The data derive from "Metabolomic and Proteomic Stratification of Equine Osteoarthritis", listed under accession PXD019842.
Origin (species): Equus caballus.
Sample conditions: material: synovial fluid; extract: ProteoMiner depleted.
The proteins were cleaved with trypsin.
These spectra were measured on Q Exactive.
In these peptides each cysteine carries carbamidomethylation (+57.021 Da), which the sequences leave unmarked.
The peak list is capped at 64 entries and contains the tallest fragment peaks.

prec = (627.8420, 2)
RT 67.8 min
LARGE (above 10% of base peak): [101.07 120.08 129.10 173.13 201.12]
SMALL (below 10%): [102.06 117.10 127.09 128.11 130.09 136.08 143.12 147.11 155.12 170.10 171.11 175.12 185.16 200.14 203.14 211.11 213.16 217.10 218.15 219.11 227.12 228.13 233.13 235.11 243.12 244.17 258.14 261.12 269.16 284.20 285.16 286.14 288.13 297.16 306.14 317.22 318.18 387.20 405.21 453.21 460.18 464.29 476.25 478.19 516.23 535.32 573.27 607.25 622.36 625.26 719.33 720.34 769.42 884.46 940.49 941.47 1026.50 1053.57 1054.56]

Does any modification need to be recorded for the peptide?
Yes. Mods: deamidation on N5.

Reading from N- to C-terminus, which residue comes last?
Lysine [K].

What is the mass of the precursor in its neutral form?
It is 1253.669 Da, since (m/z − 1.00728) × 2 gives that value.

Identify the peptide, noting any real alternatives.
TVLGN[+0.9840]FSAFVAK, probability 0.99

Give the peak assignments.
a2 = 173.13, b2 = 201.12, imm F = 120.08, y1-H2O = 129.10, y9 = 941.47, y2 = 218.15, y10 = 1054.56, y3 = 317.22, y1 = 147.11, y6 = 622.36, y4 = 464.29, internal LG = 171.11, internal FSA = 306.14, y7 = 769.42, y1-NH3 = 130.09, internal FS = 235.11, internal SAFV = 405.21, internal LGN[+0.9840] = 286.14, y5 = 535.32, internal LG-CO = 143.12, y8 = 884.46, internal AFV = 318.18, internal VL-CO = 185.16, internal FS-H2O = 217.10, internal VL = 213.16, internal AF = 219.11, y2-H2O = 200.14, internal FSA-H2O = 288.13, internal FSAF = 453.21